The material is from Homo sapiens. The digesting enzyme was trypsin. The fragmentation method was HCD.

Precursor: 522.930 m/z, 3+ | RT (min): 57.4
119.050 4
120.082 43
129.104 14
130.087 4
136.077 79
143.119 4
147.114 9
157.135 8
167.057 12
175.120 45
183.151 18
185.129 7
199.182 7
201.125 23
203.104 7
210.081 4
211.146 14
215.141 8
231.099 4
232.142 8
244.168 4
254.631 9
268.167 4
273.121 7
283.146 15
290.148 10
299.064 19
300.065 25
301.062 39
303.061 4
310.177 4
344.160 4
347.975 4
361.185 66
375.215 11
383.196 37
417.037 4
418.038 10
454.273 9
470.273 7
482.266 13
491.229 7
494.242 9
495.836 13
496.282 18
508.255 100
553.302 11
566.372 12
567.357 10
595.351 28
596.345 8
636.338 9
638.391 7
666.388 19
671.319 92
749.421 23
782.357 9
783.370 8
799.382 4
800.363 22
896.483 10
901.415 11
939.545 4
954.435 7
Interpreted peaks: 175.120 y1, 290.148 y2, 361.185 y3, 508.255 y4, 254.631 y4++, 671.319 y5, 800.363 y6, 901.415 y7, 211.146 b2, 496.282 b5, 595.351 b6, 666.388 b7, 896.483 b9, 273.121 y2-NH3, 344.160 y3-NH3, 491.229 y4-NH3, 782.357 y6-H2O, 954.435 y8-H2O, 749.421 b8-H2O, 183.151 a2, 567.357 a6, 638.391 a7, 203.104 int(TQ[+0.9840]-CO), 231.099 int(TQ[+0.9840]), 268.167 int(PIG), 383.196 int(PIGD), 482.266 int(PIGDV), 553.302 int(PIGDVA), 120.082 Imm-F, 136.077 Imm-Y
Peptide candidates:
1. LPIGDVATQ[+0.9840]YFADR - good
Mods: deamidation on Q9; Chemical formula: C71H107N17O23; Theoretical neutral mass: 1565.7726 Da; Protein match: T-complex protein 1 subunit eta (CCT7, Q99832); Organism: Homo sapiens; Order not shown by the fragments: L1-P2, I3-D5